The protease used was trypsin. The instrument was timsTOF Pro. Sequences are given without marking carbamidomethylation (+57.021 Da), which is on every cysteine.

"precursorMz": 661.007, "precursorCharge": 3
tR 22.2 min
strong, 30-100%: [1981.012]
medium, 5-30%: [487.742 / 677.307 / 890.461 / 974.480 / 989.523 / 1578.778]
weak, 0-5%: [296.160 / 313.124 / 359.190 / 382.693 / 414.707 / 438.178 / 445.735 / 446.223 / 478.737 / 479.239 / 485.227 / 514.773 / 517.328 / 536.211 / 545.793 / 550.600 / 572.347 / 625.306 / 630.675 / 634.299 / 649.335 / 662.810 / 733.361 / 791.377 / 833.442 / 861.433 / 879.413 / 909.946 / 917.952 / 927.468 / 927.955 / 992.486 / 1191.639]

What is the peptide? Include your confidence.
{"KMGCTVITTVGSNDKIEK": "99%"}

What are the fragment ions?
y_4+: 517.328
y_7+: 833.442
y_8+: 890.461
y_8++: 445.735
y_9+: 989.523
y_10++: 545.793
y_11+: 1191.639
y_16++: 861.433
b_6+: 677.307
b_8++: 446.223
b_9+: 992.486
b_17++: 917.952
b_9-H2O+: 974.480
b_9-H2O++: 487.742
prec+: 1981.012
int(TTVG): 359.190

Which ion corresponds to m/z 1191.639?
m/z 1191.639 is y_11+: the last 11 residues (TTVGSNDKIEK), charge 1+.

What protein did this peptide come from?
Alcohol dehydrogenase, zinc-containing (BruAb1_0864, Q57DQ4), residues 188 to 205.

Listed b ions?
b6, b8, b9 and b17.

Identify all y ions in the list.
y4, y7, y8, y9, y10, y11 and y16.